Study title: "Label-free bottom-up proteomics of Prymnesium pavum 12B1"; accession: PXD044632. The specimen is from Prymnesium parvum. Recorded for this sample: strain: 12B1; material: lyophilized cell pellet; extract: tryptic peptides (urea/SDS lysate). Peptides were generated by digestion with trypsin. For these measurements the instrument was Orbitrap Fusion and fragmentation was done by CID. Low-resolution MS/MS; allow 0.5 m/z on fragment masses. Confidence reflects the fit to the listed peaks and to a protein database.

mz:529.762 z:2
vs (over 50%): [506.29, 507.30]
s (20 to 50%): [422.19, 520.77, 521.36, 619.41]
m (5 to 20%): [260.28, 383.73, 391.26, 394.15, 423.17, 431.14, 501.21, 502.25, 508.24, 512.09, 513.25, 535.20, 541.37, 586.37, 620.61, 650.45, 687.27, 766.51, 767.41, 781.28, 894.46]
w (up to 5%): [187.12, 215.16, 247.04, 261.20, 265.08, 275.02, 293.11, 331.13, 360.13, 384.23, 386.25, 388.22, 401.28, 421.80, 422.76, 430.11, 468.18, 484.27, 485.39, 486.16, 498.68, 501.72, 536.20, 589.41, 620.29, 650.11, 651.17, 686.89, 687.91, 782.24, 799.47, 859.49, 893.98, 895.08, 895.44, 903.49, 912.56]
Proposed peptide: EYFIDMIK
Confidence: 99%
Alternatives: none found
Modifications: none
Formula: C50H75N9O14S
Monoisotopic mass: 1057.5154 Da
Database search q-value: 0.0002
Species: Prymnesium parvum
Neutral mass: 1057.509 Da
Residues whose order the peaks leave open: E1-Y2, I7-K8
Peak identities:
m/z 260.28: y2
m/z 265.08: a2
m/z 293.11: b2
m/z 383.73: y6^2
m/z 391.26: y3
m/z 422.19: b3-H2O
m/z 506.29: y4
m/z 520.77: p-H2O^2
m/z 619.41: y5
m/z 620.29: y5 isotope
m/z 766.51: y6
m/z 767.41: y6 isotope
m/z 781.28: b6-H2O
m/z 782.24: b6-H2O isotope
m/z 799.47: b6
m/z 894.46: b7-H2O